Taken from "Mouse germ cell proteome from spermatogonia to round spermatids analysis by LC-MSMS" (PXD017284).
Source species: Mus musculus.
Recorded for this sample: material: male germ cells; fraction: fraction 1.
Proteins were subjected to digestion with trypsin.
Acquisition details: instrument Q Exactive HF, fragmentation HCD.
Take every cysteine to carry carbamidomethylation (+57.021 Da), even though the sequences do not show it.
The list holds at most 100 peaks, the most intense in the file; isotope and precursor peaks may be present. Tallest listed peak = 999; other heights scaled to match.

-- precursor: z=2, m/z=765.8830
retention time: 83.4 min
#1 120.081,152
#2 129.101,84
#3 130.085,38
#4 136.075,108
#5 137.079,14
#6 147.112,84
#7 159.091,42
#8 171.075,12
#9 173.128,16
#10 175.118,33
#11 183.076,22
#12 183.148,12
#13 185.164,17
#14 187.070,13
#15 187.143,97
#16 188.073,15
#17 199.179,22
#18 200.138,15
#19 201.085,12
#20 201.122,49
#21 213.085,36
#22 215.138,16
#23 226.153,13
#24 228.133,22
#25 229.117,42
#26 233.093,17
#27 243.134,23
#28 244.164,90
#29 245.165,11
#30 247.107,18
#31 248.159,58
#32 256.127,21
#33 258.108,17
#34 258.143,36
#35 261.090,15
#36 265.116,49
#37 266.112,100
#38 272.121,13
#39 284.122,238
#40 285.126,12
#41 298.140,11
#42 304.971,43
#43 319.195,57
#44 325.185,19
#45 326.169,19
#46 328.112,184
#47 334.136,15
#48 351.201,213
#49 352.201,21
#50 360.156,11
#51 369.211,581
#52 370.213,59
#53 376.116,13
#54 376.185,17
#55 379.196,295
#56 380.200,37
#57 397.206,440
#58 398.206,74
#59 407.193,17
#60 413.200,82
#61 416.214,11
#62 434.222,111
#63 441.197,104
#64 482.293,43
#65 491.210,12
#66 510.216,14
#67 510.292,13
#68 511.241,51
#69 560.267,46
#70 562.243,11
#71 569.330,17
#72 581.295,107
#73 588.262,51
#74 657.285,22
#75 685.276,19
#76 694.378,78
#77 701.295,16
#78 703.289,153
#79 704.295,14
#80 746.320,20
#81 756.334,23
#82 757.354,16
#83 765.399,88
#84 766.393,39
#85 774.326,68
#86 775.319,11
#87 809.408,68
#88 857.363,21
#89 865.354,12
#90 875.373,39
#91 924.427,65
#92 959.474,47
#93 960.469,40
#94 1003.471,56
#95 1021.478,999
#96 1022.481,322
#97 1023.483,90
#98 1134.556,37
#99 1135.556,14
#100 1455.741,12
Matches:
- (pyro)-QATLIPDDLFDATK (99%)
Modifications: cyclisation to pyroglutamate on the N-terminus; Elemental formula: C69H107N15O24; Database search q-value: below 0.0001; Organism: Mus musculus
Marked peaks:
y9: 1021.478
a4: 369.211
b4: 397.206
y9 13C: 1022.481
b4-H2O: 379.196
b3: 284.122
int. PDD: 328.112
int. PDDLFD: 703.289
imm. F: 120.081
y4: 434.222
y5: 581.295
int. IPDD: 441.197
b3-H2O: 266.112
int. TL-CO: 187.143
y9 13C2: 1023.483
y1: 147.112
y1-H2O: 129.101
y6: 694.378
b4 13C: 398.206
y7: 809.408
y8: 924.427
a4 13C: 370.213
y2: 248.159
y3: 319.195
y9-H2O: 1003.471
int. PDDLF: 588.262
y9 2+: 511.241
int. DL-CO: 201.122
a5: 482.293
int. DL: 229.117
y1-NH3: 130.085
y10: 1134.556
b4-H2O 13C: 380.200
int. PD: 213.085
b2: 183.076
a3: 256.127
int. IPD: 326.169
int. DLF: 376.185
int. TL: 215.138
int. FDA: 334.136
y10 13C: 1135.556
int. PDDLFD 13C: 704.295
b5: 510.292
int. DA: 187.070
int. DDLF: 491.210
b3 13C: 285.126
y4-H2O: 416.214